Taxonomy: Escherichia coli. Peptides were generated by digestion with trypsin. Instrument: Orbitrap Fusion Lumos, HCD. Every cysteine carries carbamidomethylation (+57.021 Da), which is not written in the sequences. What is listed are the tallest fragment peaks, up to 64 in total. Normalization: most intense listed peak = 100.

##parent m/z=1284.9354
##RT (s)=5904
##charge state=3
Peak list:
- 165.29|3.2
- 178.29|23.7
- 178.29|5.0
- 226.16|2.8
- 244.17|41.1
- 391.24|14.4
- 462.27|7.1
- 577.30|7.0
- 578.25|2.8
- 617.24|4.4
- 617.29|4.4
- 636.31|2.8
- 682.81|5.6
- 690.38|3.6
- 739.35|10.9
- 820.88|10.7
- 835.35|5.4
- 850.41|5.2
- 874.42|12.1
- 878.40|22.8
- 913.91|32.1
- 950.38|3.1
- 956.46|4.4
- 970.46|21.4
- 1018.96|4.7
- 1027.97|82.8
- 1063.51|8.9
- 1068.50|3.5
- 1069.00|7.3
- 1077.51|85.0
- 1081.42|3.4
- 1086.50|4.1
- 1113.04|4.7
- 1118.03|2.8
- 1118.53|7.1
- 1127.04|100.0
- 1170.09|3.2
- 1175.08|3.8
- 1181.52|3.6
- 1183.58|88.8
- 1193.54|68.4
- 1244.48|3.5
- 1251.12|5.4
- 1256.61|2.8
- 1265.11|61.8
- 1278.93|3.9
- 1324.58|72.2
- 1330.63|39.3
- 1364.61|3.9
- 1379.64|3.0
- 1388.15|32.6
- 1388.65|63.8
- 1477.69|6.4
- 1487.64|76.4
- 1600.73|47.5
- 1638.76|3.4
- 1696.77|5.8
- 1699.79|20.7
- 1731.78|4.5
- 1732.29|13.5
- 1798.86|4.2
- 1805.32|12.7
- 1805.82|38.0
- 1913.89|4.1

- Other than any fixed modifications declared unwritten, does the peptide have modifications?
  Modifications to report: none.

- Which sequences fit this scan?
  LNGDHVTHPDFMLYDALDVVLYMDPMCLDAFPK, high

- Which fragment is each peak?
  226.16	y2-H2O+
244.17	y2+
391.24	y3+
462.27	y4+
577.30	y5+
617.24	internal PMCLD
617.29	b11++
636.31	b6+
682.81	b12++
690.38	y6+
739.35	b13++
820.88	b14++
850.41	y7+
874.42	b8+
878.40	b15++
913.91	b16++
970.46	b17++
1018.96	b18-H2O++
1027.97	b18++
1069.00	b19-NH3++
1077.51	b19++
1086.50	b10+
1118.03	b20-H2O++
1118.53	b20-NH3++
1127.04	b20++
1175.08	b21-NH3++
1183.58	b21++
1193.54	y10+
1256.61	b22-NH3++
1265.11	b22++
1278.93	p-H2O+++
1324.58	y11+
1330.63	b23++
1364.61	b12+
1379.64	b24-NH3++
1388.15	b24++
1388.65	b24++ isotope
1477.69	b13+
1487.64	y12+
1600.73	y13+
1638.76	b28++
1699.79	y14+
1731.78	b30++
1732.29	b30++ isotope
1798.86	y15+
1805.32	b31++
1805.82	b31++ isotope
1913.89	y16+

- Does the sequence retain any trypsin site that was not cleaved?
  The peptide contains none.

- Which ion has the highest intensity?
  The identity of the m/z 1127.04 peak is b20++: the first 20 residues (LNGDHVTHPDFMLYDALDVV), charge 2+.